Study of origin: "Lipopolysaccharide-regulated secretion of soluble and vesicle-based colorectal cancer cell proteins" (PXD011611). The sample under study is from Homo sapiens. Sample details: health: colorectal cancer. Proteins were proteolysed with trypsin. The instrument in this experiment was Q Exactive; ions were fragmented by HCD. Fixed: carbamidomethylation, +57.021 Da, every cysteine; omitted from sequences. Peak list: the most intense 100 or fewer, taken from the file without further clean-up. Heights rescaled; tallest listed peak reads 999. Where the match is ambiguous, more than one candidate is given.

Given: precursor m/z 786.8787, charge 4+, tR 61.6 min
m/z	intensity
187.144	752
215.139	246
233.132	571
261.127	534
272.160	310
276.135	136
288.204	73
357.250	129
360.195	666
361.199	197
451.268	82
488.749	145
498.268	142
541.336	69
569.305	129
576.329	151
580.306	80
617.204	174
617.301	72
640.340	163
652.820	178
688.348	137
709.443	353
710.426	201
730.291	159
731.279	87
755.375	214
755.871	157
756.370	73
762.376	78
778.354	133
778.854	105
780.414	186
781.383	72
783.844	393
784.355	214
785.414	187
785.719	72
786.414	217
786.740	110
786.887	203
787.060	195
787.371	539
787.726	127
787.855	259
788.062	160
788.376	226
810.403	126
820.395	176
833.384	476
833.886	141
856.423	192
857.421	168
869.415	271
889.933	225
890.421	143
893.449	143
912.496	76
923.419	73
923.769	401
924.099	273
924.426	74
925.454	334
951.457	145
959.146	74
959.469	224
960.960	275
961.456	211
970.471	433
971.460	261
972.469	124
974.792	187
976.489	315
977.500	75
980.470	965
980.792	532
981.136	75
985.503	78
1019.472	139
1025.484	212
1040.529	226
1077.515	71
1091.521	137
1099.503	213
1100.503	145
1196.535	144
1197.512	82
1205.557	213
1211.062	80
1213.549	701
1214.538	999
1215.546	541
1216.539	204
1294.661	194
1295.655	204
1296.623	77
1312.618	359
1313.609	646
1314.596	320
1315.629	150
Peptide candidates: unknown